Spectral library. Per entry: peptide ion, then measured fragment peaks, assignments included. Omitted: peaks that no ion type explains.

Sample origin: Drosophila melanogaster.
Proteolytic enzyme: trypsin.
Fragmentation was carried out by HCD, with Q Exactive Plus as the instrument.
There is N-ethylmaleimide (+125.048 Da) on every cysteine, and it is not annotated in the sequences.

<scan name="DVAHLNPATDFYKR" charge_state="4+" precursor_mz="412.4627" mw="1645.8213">
<MZ>120.081 136.076 141.102 169.097 175.119 181.108 187.108 209.103 215.103 217.082 303.214 307.177 322.187 333.175 364.690 415.214 423.198 436.231 450.733 454.570 466.277 478.250 490.253 499.259 613.347 650.327 728.373 829.420 900.460 997.513</MZ>
<intensity>24 26 9 10 27 8 100 29 11 6 8 16 10 13 7 13 5 35 10 8 14 14 10 32 21 5 18 28 7 5</intensity>
<annotation>"imm F" "imm Y" "int(PA-CO)" "int(PA)" "y1" "int(AH-CO)" "a2" "int(AH)" "b2" "int(TD)" "y2" "y4^2+" "int(AHL)" "y8^3+" "y5^2+" "y6^2+" "b4" "int(AHLN)" "y7^2+" "y11^3+" "y3" "y12^3+" "y8-H2O^2+" "y8^2+" "y4" "b6" "y5" "y6" "y7" "y8"</annotation>
</scan>
Confidence: confident

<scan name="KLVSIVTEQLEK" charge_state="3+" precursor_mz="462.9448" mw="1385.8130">
<MZ>101.071 102.055 129.102 130.087 147.113 173.129 201.124 203.103 213.088 231.098 258.145 276.155 341.256 353.183 359.156 371.194 374.199 389.239 410.276 428.287 472.241 499.289 500.269 513.375 517.298 523.361 541.371 564.813 628.331 640.440 646.341 729.379 747.388 828.446 846.460</MZ>
<intensity>10 11 33 9 19 11 7 6 5 11 8 10 8 5 12 5 7 12 10 15 6 7 8 15 14 29 87 6 8 12 26 5 100 5 11</intensity>
<annotation>"imm Q" "imm E" "y1-H2O" "y1-NH3" "y1" "int(SI-CO)" "int(SI)" "int(TE-CO)" "int(TE-H2O)" "int(TE)" "y2-H2O" "y2" "b3" "int(EQL-H2O)" "int(TEQ)" "int(EQL)" "y6^2+" "y3" "b4-H2O" "b4" "int(TEQL)" "y4-H2O" "y4-NH3" "a5" "y4" "b5-H2O" "b5" "y10-NH3^2+" "y5-H2O" "b6" "y5" "y6-H2O" "y6" "y7-H2O" "y7"</annotation>
</scan>
Confidence: confident

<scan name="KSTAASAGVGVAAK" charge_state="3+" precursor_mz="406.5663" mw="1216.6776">
<MZ>101.072 129.066 129.102 130.087 131.082 147.113 157.097 159.077 171.113 201.124 216.098 218.150 228.134 264.642 272.676 273.647 289.187 299.172 309.167 337.677 388.219 388.256 441.245 445.277 459.257 528.278 544.346 546.288 599.314 601.367 617.325 656.338 672.406 674.347 830.438</MZ>
<intensity>4 3 73 9 9 25 17 5 4 4 3 16 14 8 5 5 28 8 3 4 10 8 5 100 16 30 15 14 3 52 6 9 9 37 3</intensity>
<annotation>"int(AG-CO)" "int(AG)" "y1-H2O" "y1-NH3" "int(AS-CO)" "y1" "int(GV)" "int(AS)" "int(VA)" "y2-NH3" "int(SAG)" "y2" "int(AGV)" "b6-H2O^2+" "y6^2+" "b6^2+" "y3" "b3-H2O" "b7^2+" "b8^2+" "b4" "y4" "b5-H2O" "y5" "b5" "b6-H2O" "y6" "b6" "b7-H2O" "y7" "b7" "b8-H2O" "y8" "b8" "b10"</annotation>
</scan>
Confidence: confident